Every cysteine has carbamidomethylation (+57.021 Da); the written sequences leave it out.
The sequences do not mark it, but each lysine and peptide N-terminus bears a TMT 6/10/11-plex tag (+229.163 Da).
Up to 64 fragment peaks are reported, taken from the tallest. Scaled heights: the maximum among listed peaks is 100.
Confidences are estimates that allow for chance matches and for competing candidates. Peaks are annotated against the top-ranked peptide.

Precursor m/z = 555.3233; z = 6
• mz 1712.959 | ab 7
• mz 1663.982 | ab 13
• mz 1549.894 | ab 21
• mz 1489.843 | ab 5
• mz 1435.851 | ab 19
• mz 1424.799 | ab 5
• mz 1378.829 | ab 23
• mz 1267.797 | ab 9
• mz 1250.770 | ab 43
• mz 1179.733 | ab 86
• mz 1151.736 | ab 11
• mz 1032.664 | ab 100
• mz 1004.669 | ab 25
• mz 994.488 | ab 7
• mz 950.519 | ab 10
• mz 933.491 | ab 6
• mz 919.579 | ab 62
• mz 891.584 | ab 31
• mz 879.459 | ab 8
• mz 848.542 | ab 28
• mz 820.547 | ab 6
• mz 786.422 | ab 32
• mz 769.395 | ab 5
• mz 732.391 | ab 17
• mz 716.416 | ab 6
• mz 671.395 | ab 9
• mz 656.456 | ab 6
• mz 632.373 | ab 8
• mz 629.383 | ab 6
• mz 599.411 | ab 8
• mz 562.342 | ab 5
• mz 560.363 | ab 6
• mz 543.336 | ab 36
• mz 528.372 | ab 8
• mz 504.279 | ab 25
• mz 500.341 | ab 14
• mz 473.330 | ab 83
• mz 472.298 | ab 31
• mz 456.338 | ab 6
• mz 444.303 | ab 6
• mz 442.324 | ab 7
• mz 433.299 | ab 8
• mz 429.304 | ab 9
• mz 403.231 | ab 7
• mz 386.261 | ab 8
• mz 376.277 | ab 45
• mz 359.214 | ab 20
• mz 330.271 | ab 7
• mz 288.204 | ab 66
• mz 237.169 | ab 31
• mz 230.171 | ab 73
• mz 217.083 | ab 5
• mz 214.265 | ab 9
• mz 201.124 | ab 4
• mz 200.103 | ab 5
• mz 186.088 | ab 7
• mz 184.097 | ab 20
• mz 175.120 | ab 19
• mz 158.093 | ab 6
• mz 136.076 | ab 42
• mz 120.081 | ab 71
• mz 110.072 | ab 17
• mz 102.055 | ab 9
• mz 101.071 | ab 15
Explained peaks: 101.07 = immonium Q, 102.06 = immonium E, 120.08 = immonium F, 136.08 = immonium Y, 158.09 = internal NA-CO, 186.09 = internal NA, 200.10 = internal AQ, 217.08 = internal SE, 230.17 = cleaved tag, 237.17 = y2++, 376.28 = y1, 429.30 = internal AK, 473.33 = y2, 500.34 = internal AAK, 528.37 = internal AKV, 599.41 = internal AAKV, 629.38 = internal EAAK, 820.55 = a3, 848.54 = b3, 891.58 = a4, 919.58 = b4, 1004.67 = a5, 1032.66 = b5, 1151.74 = a6, 1179.73 = b6, 1250.77 = b7, 1378.83 = b8, 1435.85 = b9, 1549.89 = b10, 1712.96 = b11
Best match: KFNALFAQGNYSEAAKVAANAPK
Confidence: 99%
Modifications: only the fixed ones
Chemical formula: C141[13C]16H248N34[15N]4O40
Calculated mass: 3325.8958 Da
Mass error: +0.1 ppm
Cleavages seen: 11 of 22
From protein: Clathrin heavy chain 1 (CLTC, Q00610)
Residues: 367-389
Species: Homo sapiens
Order taken from the database: K1-N3, S12-A21

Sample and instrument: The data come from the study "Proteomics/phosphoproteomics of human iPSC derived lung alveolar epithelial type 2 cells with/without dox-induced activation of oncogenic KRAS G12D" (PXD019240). The sample material stems from Homo sapiens. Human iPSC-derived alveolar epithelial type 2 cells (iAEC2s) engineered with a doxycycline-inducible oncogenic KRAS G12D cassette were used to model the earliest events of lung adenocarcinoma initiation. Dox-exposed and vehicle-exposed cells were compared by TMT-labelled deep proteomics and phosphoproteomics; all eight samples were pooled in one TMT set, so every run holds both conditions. Digest: trypsin. The mass spectrometer was Q Exactive HF-X. Fragment peaks have been charge-reduced to 1+ wherever their charge could be determined.